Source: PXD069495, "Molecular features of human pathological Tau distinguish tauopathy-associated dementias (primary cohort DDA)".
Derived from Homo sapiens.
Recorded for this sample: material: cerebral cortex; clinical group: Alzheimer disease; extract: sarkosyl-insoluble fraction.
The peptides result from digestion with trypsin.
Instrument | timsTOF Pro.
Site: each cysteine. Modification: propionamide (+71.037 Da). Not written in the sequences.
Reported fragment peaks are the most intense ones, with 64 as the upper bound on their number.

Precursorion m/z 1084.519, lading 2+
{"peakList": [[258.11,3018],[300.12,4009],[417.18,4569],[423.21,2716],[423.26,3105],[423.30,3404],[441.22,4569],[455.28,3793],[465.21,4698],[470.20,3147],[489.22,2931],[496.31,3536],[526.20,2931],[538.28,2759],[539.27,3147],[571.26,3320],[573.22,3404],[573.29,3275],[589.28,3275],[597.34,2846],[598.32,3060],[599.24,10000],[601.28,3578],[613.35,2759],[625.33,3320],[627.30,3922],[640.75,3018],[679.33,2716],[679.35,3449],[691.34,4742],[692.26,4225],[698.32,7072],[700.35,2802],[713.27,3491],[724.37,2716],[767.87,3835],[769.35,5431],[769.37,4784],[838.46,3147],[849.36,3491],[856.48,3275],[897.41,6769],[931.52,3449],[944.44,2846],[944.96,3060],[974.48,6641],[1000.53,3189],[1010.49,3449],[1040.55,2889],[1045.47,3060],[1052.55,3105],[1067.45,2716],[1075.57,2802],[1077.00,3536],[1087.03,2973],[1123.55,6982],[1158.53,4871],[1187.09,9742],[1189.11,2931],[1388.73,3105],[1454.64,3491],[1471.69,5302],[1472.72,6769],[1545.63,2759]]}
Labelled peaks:
423.26: y3
1158.53: y9
700.35: y11^2+
470.20: b4
599.24: b5
698.32: b6
769.35: b7
897.41: b8
1010.49: b9
571.26: y9-NH3^2+
627.30: y10-H2O^2+
691.34: y11-H2O^2+
Proposed peptides: {"(-18.01)-EVMQEVAQLSQFDEELYK": "very weak, 30%"}